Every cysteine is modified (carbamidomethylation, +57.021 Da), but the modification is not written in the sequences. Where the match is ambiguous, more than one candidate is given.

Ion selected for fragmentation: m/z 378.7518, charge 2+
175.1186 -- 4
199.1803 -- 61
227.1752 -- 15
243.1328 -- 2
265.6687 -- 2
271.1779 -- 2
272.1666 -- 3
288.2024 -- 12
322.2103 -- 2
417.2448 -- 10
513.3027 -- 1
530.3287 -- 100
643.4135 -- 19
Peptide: LLIVNGK
Match confidence: 0.98
Modified residues: none
Calculated monoisotopic mass: 755.4905 Da
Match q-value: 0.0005
Source protein: Dynein heavy chain, cytoplasmic (dhc1, O13290)
Species: Schizosaccharomyces pombe
Precursor neutral mass: 755.489 Da
Ions assigned:
- y(4)+, 417.2448
- y(5)+, 530.3287
- y(5)++, 265.6687
- y(6)+, 643.4135
- y(6)++, 322.2103
- b(2)+, 227.1752
- y(5)-NH3+, 513.3027
- a(2)+, 199.1803

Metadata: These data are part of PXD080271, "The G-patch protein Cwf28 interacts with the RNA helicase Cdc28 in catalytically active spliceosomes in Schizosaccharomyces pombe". The sample derives from Schizosaccharomyces pombe. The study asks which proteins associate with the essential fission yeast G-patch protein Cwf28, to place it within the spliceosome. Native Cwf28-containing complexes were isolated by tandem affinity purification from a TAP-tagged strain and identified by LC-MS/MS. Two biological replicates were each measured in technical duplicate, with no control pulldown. Sample conditions: strain: h- cwf28-TAP::KanMX4; genotype: Cwf28 C-terminally TAP-tagged; material: tandem affinity purification eluate from cells; treatment: bait: Cwf28-TAP; medium: YE + 5S, 32 °C; extract: tandem affinity purification, tryptic digest. Digested with trypsin. Note that the data were acquired on LTQ Orbitrap Elite with HCD fragmentation.